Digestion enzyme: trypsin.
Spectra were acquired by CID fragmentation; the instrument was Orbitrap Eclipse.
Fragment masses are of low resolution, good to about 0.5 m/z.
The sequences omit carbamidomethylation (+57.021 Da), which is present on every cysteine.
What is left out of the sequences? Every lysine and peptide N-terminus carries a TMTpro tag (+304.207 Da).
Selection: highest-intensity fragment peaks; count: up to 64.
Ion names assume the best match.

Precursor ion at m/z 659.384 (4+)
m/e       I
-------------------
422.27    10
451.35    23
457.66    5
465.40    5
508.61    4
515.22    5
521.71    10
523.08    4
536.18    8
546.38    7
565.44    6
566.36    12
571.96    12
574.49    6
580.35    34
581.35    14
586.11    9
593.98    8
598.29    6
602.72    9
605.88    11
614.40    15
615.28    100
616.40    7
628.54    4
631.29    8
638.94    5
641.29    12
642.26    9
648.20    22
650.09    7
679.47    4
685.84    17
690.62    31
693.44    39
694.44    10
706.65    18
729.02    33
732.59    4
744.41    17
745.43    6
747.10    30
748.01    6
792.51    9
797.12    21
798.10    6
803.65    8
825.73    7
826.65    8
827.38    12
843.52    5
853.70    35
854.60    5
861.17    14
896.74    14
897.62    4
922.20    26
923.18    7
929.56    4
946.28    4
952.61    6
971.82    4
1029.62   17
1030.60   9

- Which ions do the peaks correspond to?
  451.35  y1 +K
580.35  y2 +E
693.44  y3 +L
792.51  y4 +V
929.56  y5 +H
690.62  y9++
747.10  y10++ +L
803.65  y11++ +I
861.17  y12++ +D
896.74  y13++ +A
946.28  y14++ +V
744.41  b3 +YIY
843.52  b4 +V
1029.62  b6 +AD
732.59  b10++
797.12  b11++ +E
853.70  b12++ +I
922.20  b13++ +H
615.28  b13+++
648.20  b14+++ +V
729.02  b16+++ +LE
694.44  y3 13C
745.43  b3 13C
1030.60  b6 13C

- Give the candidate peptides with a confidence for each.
  YIYVADILAHEIHVLEK (secure)

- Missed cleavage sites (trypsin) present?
  Missed cleavages: none.

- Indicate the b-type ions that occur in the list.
  b3, b4, b6, b10, b11, b12, b13, b14 and b16.

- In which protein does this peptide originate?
  Serum paraoxonase/arylesterase 2 (PON2, Q15165), residues 233 to 249.

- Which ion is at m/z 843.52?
  The peak at m/z 843.52 is the ion b4, which here means the first 4 residues (YIYV), charge 1+.